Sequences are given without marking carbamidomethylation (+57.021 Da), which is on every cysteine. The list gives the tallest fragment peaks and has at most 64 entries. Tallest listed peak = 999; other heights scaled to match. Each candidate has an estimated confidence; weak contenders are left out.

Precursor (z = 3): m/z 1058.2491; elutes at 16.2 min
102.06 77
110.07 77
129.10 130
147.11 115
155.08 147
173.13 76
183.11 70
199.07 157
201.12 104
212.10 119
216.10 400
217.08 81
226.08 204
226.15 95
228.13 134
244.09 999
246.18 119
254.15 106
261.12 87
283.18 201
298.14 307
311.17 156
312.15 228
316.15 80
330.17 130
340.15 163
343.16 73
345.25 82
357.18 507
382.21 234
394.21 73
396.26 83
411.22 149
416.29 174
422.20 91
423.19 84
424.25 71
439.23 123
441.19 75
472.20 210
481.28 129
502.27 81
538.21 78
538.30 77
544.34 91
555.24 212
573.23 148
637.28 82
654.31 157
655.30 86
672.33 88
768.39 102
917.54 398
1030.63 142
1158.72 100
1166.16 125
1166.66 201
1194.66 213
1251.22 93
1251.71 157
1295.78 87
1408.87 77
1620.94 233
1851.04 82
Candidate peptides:
1) NELDTVLGPGVQVTEPDLHKLPYLQAVVK - 0.50
2) NEIDTVLGPGVQVTEPDLHKLPYLQAVVK - 0.50
Observed mass: 3171.725 Da
Peak labels for the first candidate: 102.06 E immonium; 110.07 H immonium; 129.10 y1-H2O; 147.11 y1; 155.08 internal-GP; 173.13 y3^2; 183.11 internal-TV-H2O; 199.07 internal-DT-H2O; 201.12 internal-TV; 212.10 internal-GPG; 216.10 a2; 217.08 internal-DT; 226.08 b2-H2O; 228.13 internal-VQ; 244.09 b2; 246.18 y2; 254.15 internal-PGV; 261.12 internal-PY; 298.14 internal-DTV-H2O; 311.17 internal-GPGV; 312.15 internal-LDT-H2O; 316.15 internal-DTV; 330.17 internal-LDT; 340.15 b3-NH3; 345.25 y3; 357.18 b3; 382.21 internal-PGVQ; 416.29 y4; 472.20 b4; 481.28 internal-PGVQV; 502.27 internal-PYLQ; 544.34 y5; 555.24 b5-H2O; 654.31 b6-H2O; 655.30 b6-NH3; 917.54 y8; 1030.63 y9; 1158.72 y10; 1166.16 y21^2; 1166.66 y21^2 isotope; 1194.66 y22^2; 1251.22 y23^2; 1251.71 y23^2 isotope; 1295.78 y11; 1408.87 y12; 1620.94 y14; 1851.04 y16

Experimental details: Digestion was done with trypsin. Measurements were performed with Q Exactive as the instrument.